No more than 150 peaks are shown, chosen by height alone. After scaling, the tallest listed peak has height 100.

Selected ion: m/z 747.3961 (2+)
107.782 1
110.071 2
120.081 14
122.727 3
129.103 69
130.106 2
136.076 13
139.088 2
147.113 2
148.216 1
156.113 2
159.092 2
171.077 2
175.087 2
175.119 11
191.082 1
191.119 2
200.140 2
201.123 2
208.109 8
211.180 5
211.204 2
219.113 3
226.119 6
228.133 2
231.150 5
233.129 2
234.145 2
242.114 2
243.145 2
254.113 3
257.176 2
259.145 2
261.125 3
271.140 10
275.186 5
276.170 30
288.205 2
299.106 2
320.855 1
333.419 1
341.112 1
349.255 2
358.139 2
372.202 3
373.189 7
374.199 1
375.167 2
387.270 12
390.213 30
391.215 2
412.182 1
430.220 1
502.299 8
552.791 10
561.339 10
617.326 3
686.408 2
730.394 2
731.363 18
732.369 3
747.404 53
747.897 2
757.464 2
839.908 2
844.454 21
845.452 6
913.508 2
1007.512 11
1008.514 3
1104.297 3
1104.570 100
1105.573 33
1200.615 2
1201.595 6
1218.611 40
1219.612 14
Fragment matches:
  175.119 y1+ +R
  288.205 y2+ +L
  387.270 y3+ +V
  502.299 y4+ +D
  617.326 y5+ +D
  731.363 y6+ +N
  844.454 y7+ +L
  1007.512 y8+ +Y
  1104.570 y9+ +P
  552.791 y9++
  1218.611 y10+ +N
  276.170 b2+ +FK
  390.213 b3+ +N
  1201.595 y10-NH3+
  259.145 b2-NH3+
  372.202 b3-H2O+
  373.189 b3-NH3+
  200.140 int(LN-CO)
  228.133 int(LN)
  233.129 int(PY-CO)
  243.145 int(KN)
  261.125 int(PY)
  375.167 int(NPY)
  120.081 imm(F)
  136.076 imm(Y)
  391.215 b3+ iso1
  732.369 y6+ iso1
  845.452 y7+ iso1
  1008.514 y8+ iso1
  1105.573 y9+ iso1
  1219.612 y10+ iso1
Best hit: FKNPYLNDDVLR, 90%
Calculated monoisotopic mass: 1492.7674 Da | Explained intensity: 63% | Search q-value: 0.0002 | From protein: Mannitol-1-phosphate 5-dehydrogenase (mtlD, Q185K5) | Position in protein: 280-291 | Precursor neutral mass: 1492.778 Da | Order not fixed by the main ion series: F1-K2

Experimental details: The sample is from Clostridioides difficile 630. Sample details: strain: 630; material: spores; extract: total spore proteins, urea 8 M. Proteins were subjected to digestion with trypsin. Instrument and fragmentation method: Q Exactive HF, HCD.